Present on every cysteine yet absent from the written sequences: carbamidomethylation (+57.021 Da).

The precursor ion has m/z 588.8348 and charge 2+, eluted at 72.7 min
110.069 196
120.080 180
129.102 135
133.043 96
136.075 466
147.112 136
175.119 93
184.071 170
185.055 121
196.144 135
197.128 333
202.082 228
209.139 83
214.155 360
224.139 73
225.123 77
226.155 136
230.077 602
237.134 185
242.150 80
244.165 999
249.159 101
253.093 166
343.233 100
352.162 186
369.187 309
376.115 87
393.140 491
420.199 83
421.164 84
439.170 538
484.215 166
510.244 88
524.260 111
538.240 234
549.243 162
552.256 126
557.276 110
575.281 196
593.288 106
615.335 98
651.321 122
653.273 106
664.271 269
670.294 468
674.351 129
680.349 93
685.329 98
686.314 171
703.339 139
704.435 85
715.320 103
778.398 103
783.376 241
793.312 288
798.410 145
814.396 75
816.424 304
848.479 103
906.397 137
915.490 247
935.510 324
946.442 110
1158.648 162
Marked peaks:
147.11: y(1)+
244.17: y(2)+
343.23: y(3)+
704.44: y(6)+
848.48: y(8)+
935.51: y(9)+
242.15: b(2)+
129.10: y(1)-H2O+
226.16: y(2)-H2O+
224.14: b(2)-H2O+
225.12: b(2)-NH3+
703.34: b(7)-H2O+
816.42: b(8)-H2O+
915.49: b(9)-H2O+
214.16: a(2)+
120.08: imm F
Best hit: QLSGSFTLVPK (almost certain, 99%)
Modifications: none
Molecular formula: C54H89N13O16
Theoretical neutral mass: 1175.6550 Da
Intensity explained: 28%
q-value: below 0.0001
Measured neutral mass: 1175.655 Da
Residues the ladder does not order: Q1-L2, G4-S5, F6-L8

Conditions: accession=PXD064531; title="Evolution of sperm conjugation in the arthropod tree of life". Sample details: organism: Cuerna striata; material: spermatostyles (pooled from several males); extract: SDS-PAGE gel slice, in-gel tryptic digest; fraction: gel slice 2. The peptides result from digestion with trypsin. MS/MS acquired on Orbitrap Fusion Lumos.